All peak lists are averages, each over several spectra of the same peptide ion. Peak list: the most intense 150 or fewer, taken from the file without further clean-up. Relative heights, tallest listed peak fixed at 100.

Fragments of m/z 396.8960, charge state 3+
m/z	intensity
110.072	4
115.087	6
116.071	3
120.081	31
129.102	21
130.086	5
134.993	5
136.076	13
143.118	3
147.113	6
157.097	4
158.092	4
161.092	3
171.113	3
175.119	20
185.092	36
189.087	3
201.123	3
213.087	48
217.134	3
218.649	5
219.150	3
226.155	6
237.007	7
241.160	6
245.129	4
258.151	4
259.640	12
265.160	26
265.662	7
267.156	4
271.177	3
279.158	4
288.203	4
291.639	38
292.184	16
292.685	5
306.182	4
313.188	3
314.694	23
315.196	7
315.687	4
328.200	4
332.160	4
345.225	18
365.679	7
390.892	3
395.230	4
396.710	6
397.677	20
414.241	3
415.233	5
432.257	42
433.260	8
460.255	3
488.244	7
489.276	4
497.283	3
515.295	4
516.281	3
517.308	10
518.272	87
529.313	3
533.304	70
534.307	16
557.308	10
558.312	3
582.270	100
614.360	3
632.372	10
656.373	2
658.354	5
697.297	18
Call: PKSPFVTSGIR (secure, 99%)
Mods: none; Theoretical neutral mass: 1187.6663 Da; Matched intensity: 33%; Cleavages seen: 8 of 10; Protein match: Serine hydroxymethyltransferase (glyA, P0A825)
Peaks accounted for: y1+ (175.119), y2+ (288.203), y3+ (345.225), y4+ (432.257), y5+ (533.304), y5++ (267.156), y6+ (632.372), b2+ (226.155), b3+ (313.188), b3++ (157.097), b5+ (557.308), b5++ (279.158), b6+ (656.373), y1-NH3+ (158.092), y2-NH3+ (271.177), y3-NH3+ (328.200), y4-H2O+ (414.241), y4-NH3+ (415.233), y5-H2O+ (515.295), y5-NH3+ (516.281), y5-H2O++ (258.151), y6-H2O+ (614.360), a5+ (529.313), prec-H2O+++ (390.892), int SPF (332.160), int KSPF (460.255), immonium F (120.081), y4+ M+1 (433.260), y5+ M+1 (534.307), b5+ M+1 (558.312)

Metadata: Source species: Escherichia coli. Fragmentation by HCD.